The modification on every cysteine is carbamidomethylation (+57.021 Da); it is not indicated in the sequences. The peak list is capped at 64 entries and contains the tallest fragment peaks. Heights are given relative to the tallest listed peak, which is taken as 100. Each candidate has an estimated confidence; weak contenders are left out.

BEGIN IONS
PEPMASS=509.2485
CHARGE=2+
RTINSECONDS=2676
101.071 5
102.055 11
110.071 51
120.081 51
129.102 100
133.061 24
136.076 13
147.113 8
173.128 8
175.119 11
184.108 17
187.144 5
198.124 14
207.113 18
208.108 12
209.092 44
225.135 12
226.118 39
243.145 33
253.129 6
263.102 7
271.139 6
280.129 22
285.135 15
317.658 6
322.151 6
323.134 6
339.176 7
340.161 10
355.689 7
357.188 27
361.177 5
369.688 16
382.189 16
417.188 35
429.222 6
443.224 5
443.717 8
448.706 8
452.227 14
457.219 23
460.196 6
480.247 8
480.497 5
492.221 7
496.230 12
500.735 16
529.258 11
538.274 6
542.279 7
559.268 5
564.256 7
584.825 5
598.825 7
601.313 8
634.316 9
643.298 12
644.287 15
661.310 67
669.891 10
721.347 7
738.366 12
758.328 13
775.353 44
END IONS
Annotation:
| m/z | ion |
|---|---|
| 661.310 | y5 |
| 120.081 | F immonium |
| 110.071 | H immonium |
| 775.353 | y6 |
| 226.118 | b2-NH3 |
| 417.188 | y3 |
| 243.145 | b2 |
| 357.188 | b3 |
| 133.061 | y1 |
| 280.129 | y2 |
| 382.189 | int. PFH |
| 500.735 | p-NH3++ |
| 369.688 | b6++ |
| 285.135 | int. FH |
| 644.287 | y5-NH3 |
| 452.227 | y7++ |
| 758.328 | y6-NH3 |
| 496.230 | int. NPFH |
| 225.135 | b2-H2O |
| 738.366 | b6 |
| 529.258 | int. PFHF |
| 340.161 | b3-NH3 |
| 443.717 | y7-NH3++ |
| 601.313 | b5 |
| 339.176 | b3-H2O |
| 263.102 | y2-NH3 |
| 564.256 | y4 |
| 721.347 | b6-NH3 |
| 361.177 | b6-NH3++ |
| 443.224 | b7++ |
Possible sequences:
* NKNPFHFN 99%
Modifications: none; Share of listed intensity explained: 59%; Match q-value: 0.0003; Measured neutral mass: 1016.482 Da; Termini: one end was not made by the enzyme; Residues the ladder does not order: none

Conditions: Conditions of this sample: material: tempeh; extract: SDS lysate, S-Trap tryptic peptides. Proteins were subjected to digestion with trypsin. Acquisition details: instrument Orbitrap Exploris 480, fragmentation HCD.